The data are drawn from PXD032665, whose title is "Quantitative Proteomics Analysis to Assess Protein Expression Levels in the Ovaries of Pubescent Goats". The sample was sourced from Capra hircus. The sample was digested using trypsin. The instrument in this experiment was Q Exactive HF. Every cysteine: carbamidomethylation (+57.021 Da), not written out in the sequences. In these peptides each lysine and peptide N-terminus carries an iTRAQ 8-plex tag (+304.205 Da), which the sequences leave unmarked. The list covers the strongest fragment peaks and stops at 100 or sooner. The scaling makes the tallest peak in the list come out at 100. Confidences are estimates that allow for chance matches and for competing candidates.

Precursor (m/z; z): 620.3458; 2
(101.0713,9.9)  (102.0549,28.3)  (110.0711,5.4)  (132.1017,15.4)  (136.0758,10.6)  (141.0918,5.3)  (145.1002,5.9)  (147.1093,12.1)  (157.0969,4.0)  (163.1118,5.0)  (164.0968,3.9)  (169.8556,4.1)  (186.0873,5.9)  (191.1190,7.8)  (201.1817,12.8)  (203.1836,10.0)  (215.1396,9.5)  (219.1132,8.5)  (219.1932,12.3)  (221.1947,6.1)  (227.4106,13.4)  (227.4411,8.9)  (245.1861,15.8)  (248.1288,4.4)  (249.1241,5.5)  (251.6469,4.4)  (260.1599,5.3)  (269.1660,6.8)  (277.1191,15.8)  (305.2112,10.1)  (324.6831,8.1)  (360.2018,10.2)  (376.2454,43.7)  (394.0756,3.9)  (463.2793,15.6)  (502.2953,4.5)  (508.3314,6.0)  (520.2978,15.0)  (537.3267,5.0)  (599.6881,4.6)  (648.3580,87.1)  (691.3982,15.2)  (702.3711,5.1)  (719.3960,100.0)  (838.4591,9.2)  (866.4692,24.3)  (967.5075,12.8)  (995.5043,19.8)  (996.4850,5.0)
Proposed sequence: ASGQAFELI
Est. probability: 99%
Also possible: none found
PTMs: only the fixed ones; Elemental formula: C49[13C]7H90N13[15N]O17; Calculated mass: 1238.6814 Da; Mass error: -3.5 ppm; Intensity explained: 70%; Bonds covered: 8 of 8; Neutral mass: 1238.677 Da; Cleavage: one end was not made by the enzyme; Order not shown by the fragments: none
Annotated peaks: imm. Q 101.0713; imm. E 102.0549; y1 132.1017; internal GQ 186.0873; internal AF-CO 191.1190; internal AF 219.1132; y2 245.1861; internal FE-CO 249.1241; internal FE 277.1191; cleaved tag 305.2112; b1 376.2454; b2 463.2793; b3-H2O 502.2953; b3 520.2978; b4 648.3580; a5 691.3982; b5-NH3 702.3711; b5 719.3960; b6 866.4692; a7 967.5075; b7 995.5043